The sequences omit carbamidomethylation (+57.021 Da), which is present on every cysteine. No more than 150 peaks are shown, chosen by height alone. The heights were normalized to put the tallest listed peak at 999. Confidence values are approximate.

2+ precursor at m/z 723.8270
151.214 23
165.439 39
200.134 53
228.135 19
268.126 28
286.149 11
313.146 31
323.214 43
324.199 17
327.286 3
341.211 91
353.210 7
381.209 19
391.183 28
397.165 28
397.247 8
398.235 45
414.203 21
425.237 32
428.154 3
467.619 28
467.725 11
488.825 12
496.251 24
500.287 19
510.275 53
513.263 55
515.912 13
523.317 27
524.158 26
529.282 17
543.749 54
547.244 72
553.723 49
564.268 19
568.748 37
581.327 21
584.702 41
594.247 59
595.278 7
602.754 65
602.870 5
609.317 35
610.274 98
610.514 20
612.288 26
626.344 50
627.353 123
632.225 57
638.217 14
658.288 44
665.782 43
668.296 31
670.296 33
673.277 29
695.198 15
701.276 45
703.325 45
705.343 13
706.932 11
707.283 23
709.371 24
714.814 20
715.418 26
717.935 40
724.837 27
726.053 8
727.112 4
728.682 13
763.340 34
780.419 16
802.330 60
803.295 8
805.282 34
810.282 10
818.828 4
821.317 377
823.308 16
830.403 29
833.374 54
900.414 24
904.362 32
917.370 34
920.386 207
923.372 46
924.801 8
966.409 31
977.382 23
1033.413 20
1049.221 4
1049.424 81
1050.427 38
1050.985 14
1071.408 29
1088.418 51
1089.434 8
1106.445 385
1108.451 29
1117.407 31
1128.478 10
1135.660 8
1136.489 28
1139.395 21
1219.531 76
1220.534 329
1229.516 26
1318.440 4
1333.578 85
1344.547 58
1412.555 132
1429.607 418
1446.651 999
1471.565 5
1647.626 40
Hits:
1) LNIGEVNCDEQR (confidence 99%)
Chemical formula: C57H95N19O23S
Calculated monoisotopic mass: 1445.6569 Da
Backbone bonds with an ion: 8 of 11
Protein match: Thioredoxin domain-containing protein (PDIGIT_LOCUS10218, A0A9W4UJH7)
Protein's organism: Periconia digitata
Measured neutral mass: 1445.639 Da
Peak labels:
| m/z | ion |
|---|---|
| 547.24 | y4 |
| 707.28 | y5 |
| 821.32 | y6 |
| 920.39 | y7 |
| 1049.42 | y8 |
| 1106.45 | y9 |
| 553.72 | y9(2+) |
| 1219.53 | y10 |
| 610.27 | y10(2+) |
| 1333.58 | y11 |
| 228.14 | b2 |
| 341.21 | b3 |
| 398.24 | b4 |
| 626.34 | b6 |
| 900.41 | b8 |
| 286.15 | y2-17 |
| 414.20 | y3-18 |
| 803.30 | y6-18 |
| 1088.42 | y9-18 |
| 658.29 | y11-18(2+) |
| 323.21 | b3-18 |
| 381.21 | b4-17 |
| 609.32 | b6-17 |
| 714.81 | precursor-18(2+) |
| 1446.65 | precursor |
| 1050.43 | y8 13C |

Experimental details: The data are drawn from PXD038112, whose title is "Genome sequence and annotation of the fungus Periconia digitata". Material from Periconia digitata was analysed. Sample details: strain: Y3 (CNCM I-4278); material: mycelium. Proteolysis was carried out with trypsin. The experiment used timsTOF Pro as its mass spectrometer.